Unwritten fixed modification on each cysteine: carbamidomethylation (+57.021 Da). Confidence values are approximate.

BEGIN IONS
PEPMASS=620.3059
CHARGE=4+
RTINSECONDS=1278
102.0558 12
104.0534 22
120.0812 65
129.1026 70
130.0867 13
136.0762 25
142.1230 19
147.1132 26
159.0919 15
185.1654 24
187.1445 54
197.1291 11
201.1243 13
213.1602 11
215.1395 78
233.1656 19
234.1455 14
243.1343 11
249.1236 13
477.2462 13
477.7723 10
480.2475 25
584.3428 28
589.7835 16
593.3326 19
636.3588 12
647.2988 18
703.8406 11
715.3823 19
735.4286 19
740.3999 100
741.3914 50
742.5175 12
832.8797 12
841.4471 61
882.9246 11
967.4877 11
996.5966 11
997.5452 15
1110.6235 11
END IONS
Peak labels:
129.1026  y1-H2O
584.3428  b5
147.1132  y1
104.0534  immonium M
715.3823  b6
647.2988  y11++
589.7835  y10++
159.0919  immonium W
234.1455  y2
130.0867  y1-NH3
477.2462  y4
832.8797  y14++
102.0558  immonium E
703.8406  y12++
Assignment: KIDNLMVEELDGSKNEWGWSK, 0.90
PTMs: none
Mass error: +1.9 ppm
Matched intensity: 29%
Backbone bonds with an ion: 9 of 20
Taxon: Plasmodium falciparum
Residues the ladder does not order: K1-L5, G12-W17, G18-W19

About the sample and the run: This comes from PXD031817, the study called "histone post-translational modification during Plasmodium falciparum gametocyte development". Source species: Plasmodium falciparum 3D7. Saponin-released gametocytes lysed in Triton buffer; histones acid-extracted (0.25 M HCl), TCA-precipitated, separated by SDS-PAGE, three gel slices digested with trypsin, chymotrypsin or elastase; NanoAcquity nanoLC coupled to Q Exactive Plus Orbitrap MS/MS. Sample conditions: strain: 3D7; material: gametocytes; extract: acid-extracted histones, in-gel digest. The proteins were cleaved with trypsin. Measured on Q Exactive Plus.